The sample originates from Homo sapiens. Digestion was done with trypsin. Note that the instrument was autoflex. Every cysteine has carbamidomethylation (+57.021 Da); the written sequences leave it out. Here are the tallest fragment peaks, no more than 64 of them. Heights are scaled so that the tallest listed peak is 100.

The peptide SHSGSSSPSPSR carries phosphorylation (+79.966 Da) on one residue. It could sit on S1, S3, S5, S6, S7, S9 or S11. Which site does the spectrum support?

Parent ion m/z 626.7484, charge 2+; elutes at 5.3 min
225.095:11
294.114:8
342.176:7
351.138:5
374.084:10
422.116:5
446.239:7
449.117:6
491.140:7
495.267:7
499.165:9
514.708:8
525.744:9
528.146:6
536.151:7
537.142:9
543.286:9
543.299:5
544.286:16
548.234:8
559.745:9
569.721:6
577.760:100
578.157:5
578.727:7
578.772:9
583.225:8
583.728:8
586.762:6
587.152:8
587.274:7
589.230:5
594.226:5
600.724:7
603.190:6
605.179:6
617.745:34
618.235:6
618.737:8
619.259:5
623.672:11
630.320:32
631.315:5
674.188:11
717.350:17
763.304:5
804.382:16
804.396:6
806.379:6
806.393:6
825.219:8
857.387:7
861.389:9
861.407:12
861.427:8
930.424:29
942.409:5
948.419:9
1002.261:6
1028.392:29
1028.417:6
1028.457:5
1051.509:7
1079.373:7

The site that agrees with b2 at 225.095, y10(2+) at 514.708 and y11(2+) at 583.225 is S3 and not S1. S3 accounts for b4 at 449.117, y8 at 804.382 and y9 at 861.407, which S5 cannot do. The observation of y7 at 717.350, y8 at 804.382 and y9 at 861.407 is consistent with S3 and inconsistent with S6. The modification resides on S3; written in full, SHS(ph)GSSSPSPSR.

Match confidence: 98%
Ions assigned:
- b2, 225.095
- b3-98, 294.114
- y3-17, 342.176
- b4-98, 351.138
- b3-18, 374.084
- y4, 446.239
- b4, 449.117
- y10(2+), 514.708
- b5, 536.151
- y5, 543.286
- parent-98(2+), 577.760
- y11(2+), 583.225
- y11(2+) 13C, 583.728
- b6-18, 605.179
- parent-18(2+), 617.745
- parent-17(2+), 618.235
- parent-17(2+) 13C, 618.737
- y6, 630.320
- y7, 717.350
- y8, 804.382
- y9, 861.407
- y10-98, 930.424
- y10, 1028.417